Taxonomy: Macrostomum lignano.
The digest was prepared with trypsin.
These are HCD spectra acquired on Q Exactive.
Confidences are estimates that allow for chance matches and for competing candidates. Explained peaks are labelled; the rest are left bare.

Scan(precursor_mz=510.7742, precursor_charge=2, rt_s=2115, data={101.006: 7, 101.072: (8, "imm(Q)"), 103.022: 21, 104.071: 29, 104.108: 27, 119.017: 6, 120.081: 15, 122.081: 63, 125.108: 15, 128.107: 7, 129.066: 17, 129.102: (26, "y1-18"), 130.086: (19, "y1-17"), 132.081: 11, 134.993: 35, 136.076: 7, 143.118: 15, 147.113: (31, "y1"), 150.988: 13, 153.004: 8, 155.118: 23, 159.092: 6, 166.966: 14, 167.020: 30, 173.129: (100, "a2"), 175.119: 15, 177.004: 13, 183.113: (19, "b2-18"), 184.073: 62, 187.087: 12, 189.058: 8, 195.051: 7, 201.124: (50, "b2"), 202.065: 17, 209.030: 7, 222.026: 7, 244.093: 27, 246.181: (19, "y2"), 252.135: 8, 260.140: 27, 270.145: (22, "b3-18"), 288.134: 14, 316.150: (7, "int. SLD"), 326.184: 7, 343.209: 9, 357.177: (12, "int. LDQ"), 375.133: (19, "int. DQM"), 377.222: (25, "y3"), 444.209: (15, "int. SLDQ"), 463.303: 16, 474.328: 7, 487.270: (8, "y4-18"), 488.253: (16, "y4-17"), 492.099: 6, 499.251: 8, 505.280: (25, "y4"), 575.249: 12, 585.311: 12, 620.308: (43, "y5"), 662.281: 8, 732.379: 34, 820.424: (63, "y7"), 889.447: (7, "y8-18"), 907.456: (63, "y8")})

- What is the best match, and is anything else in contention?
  {"LSSLDQMVK": "99%"}

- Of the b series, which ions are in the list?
  b2.

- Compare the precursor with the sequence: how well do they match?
  The error is +1.7 ppm relative to the theoretical m/z of 510.7733.